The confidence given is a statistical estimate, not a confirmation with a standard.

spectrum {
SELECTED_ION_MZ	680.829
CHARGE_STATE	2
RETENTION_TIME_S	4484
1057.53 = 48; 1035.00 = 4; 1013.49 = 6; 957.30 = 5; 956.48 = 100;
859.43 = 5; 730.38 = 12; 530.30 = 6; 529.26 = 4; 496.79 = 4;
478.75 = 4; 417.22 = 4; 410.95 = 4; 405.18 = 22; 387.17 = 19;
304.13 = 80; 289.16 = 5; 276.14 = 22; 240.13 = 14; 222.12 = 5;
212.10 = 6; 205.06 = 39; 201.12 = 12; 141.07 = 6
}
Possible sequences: {"M(ox)GVTPEAELANGR": "99%"}
Calculated monoisotopic mass: 1359.6453 Da
Bond coverage: 7 of 12
Precursor neutral mass: 1359.643 Da
Peak annotations:
- 417.22: y4
- 530.30: y5
- 730.38: y7
- 859.43: y8
- 956.48: y9
- 478.75: y9++
- 1057.53: y10
- 529.26: y10++
- 205.06: b2
- 304.13: b3
- 405.18: b4
- 141.07: b2-CH4SO
- 240.13: b3-CH4SO
- 387.17: b4-H2O
- 276.14: a3
- 201.12: internal VT

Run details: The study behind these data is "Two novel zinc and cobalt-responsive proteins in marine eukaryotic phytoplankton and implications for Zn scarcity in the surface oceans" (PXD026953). Conditions of this sample: organism: Thalassiosira pseudonana; strain: CCMP1335; material: whole cells; treatment: zinc added (no cobalt); time: log phase; medium: EDTA-buffered trace metal seawater medium. The digesting enzyme was trypsin. Instrument: Q Exactive.